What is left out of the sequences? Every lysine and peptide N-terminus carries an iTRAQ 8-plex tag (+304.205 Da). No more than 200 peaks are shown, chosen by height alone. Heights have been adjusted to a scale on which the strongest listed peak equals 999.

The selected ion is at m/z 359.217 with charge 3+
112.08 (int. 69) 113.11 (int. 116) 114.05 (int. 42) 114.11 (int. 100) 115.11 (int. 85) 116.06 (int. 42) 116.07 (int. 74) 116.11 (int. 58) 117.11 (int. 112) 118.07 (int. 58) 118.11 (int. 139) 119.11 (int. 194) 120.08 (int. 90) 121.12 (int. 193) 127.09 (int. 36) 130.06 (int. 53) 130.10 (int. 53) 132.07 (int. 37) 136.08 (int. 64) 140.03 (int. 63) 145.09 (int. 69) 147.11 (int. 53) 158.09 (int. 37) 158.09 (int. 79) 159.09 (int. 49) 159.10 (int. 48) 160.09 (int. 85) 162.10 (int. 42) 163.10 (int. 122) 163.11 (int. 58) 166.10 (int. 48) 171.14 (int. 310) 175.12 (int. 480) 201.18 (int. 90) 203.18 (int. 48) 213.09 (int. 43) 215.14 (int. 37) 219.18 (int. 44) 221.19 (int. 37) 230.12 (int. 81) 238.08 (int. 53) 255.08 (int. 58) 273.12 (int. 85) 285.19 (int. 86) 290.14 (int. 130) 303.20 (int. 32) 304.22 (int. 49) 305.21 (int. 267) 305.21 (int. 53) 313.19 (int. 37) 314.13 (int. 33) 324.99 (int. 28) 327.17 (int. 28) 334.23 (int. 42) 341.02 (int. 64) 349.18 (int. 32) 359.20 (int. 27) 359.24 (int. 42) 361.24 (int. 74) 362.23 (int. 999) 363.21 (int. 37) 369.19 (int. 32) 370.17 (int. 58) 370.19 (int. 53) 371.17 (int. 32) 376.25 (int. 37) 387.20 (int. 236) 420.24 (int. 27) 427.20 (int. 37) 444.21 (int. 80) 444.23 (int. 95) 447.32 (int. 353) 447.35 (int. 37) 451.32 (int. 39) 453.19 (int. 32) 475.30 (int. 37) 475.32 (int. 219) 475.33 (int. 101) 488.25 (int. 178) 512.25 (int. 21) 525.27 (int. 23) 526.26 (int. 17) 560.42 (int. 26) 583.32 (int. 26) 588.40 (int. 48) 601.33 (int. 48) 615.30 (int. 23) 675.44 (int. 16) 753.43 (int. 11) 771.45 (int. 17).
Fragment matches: y1 +R = 175.12; y2 +D = 290.14; y3 +P = 387.20; y4 +T = 488.25; y5 +I = 601.33; b1 +G = 362.23; b2 +L = 475.32; b3 +I = 588.40; y1-17 = 158.09; y2-17 = 273.12; y3-18 = 369.19; y3-17 = 370.17; y5-18 = 583.32; a2 = 447.32; int. PD = 213.09; int. TPD = 314.13; tag reporter = 113.11; tag reporter = 114.11; tag reporter = 115.11; tag reporter = 116.11; tag reporter = 117.11; tag reporter = 118.11; tag reporter = 119.11; tag reporter = 121.12; y3-17 isotope = 371.17
Call: GLITPDR [confident, 99%]
Modified residues: only the fixed ones
Calculated mass: 1074.6340 Da
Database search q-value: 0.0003
Protein: Chemotaxis protein CheA (TEU_11690, A0A097QWR1)
Species: Thermococcus eurythermalis

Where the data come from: The sample was prepared from Thermococcus eurythermalis. Conditions of this sample: strain: A501; material: cells; medium: Thermococcales rich medium; genome: CP008887-CP008888. Protein cleavage by trypsin. These spectra were measured on TripleTOF 5600.